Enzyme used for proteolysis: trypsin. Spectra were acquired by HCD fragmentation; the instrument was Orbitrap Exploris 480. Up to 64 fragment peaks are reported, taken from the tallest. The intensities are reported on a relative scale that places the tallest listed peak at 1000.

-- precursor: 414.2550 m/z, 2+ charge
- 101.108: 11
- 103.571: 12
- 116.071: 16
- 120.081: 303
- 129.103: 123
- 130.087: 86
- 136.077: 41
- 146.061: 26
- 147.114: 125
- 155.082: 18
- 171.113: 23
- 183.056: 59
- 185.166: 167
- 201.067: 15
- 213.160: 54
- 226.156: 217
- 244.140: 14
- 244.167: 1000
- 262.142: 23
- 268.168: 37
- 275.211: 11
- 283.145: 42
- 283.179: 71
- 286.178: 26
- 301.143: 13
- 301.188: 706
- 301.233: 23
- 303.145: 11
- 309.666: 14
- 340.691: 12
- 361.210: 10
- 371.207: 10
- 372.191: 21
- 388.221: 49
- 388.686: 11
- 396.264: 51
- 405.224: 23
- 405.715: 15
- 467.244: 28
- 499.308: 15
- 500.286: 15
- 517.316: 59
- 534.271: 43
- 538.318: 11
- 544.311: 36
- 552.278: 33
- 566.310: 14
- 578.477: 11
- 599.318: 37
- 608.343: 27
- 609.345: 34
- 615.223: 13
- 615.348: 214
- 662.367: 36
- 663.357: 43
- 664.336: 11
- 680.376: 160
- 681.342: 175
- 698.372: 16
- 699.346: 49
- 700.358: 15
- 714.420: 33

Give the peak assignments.
101.108 -> K immonium | 129.103 -> y1-H2O | 130.087 -> y1-NH3 | 147.114 -> y1 | 185.166 -> a2 | 213.160 -> b2 | 283.179 -> y3-H2O | 301.188 -> y3 | 388.221 -> y4 | 544.311 -> y6 | 615.348 -> y7 | 714.420 -> y8

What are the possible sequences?
1. IVAGVSPGK (confidence 99%)

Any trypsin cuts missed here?
No, none.